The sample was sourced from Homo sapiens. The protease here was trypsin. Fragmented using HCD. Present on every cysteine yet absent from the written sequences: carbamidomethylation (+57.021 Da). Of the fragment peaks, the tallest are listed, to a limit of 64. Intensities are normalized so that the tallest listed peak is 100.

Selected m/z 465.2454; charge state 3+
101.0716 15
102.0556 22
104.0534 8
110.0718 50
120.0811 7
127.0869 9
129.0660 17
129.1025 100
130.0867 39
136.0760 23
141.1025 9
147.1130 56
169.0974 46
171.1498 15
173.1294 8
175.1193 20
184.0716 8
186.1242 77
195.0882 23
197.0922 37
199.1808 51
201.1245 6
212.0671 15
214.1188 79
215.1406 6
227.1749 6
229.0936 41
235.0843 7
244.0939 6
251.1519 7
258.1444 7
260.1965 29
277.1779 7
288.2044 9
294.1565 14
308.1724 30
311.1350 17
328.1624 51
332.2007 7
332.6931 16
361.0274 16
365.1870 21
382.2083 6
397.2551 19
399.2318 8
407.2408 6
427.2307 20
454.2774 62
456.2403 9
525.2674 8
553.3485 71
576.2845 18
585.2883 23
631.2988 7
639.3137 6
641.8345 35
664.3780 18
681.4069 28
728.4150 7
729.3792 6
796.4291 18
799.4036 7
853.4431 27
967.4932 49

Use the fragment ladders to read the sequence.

For the precursor at m/z 465.2454 in charge state 3+, the neutral mass is 1392.714 Da.

Starting from water plus a proton (19.018), the y series reads from the C-terminus:
y1 147.1130: +128.0952 = K
y2 260.1965: +113.0835 = L/I
y3 397.2551: +137.0586 = H
y4 454.2774: +57.0223 = G
y5 553.3485: +99.0711 = V
y6 681.4069: +128.0584 = Q
y7 796.4291: +115.0222 = a gap consistent with D
y8 853.4431: +57.0140 = G
y9 967.4932: +114.0501 = N
Interval from the last y ion to the full peptide (MH+): 426.23 = a stretch that the mass alone does not identify

The b ladder begins at 1.007 (a proton) and is read from the N-terminus:
b2 214.1188: +213.1115 = a gap that fits G + R, or N + V (order open)
b3 328.1624: +114.0436 = N
b4 427.2307: +99.0683 = V

Together the steps give <gap 213.1115>NVNG<gap 115.0222>QVGHLK, with each open stretch written as its mass. L = Leu or Ile.

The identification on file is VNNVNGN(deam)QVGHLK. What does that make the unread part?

VN accounts for the 213.1115 gap (calc. 213.111).
N(deam) accounts for the 115.0222 gap (calc. 115.027).
Its calculated mass is 1392.711 Da, and the precursor gives 1392.714.

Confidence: probable
Assigned peaks: y1 147.1130; y2 260.1965; y3 397.2551; y4 454.2774; y5 553.3485; y5++ 277.1779; y6 681.4069; y7 796.4291; y8 853.4431; y9 967.4932; b2 214.1188; b3 328.1624; b4 427.2307; y1-H2O 129.1025; y1-NH3 130.0867; y6-NH3 664.3780; y6-NH3++ 332.6931; y10-NH3++ 525.2674; y12-NH3++ 639.3137; b2-NH3 197.0922; b3-NH3 311.1350; a2 186.1242; internal GH 195.0882; internal NN 229.0936; internal N(deam)Q 244.0939; internal HL 251.1519; internal VGH 294.1565; internal GHL 308.1724; internal VGHL 407.2408; imm(Q) 101.0716; imm(H) 110.0718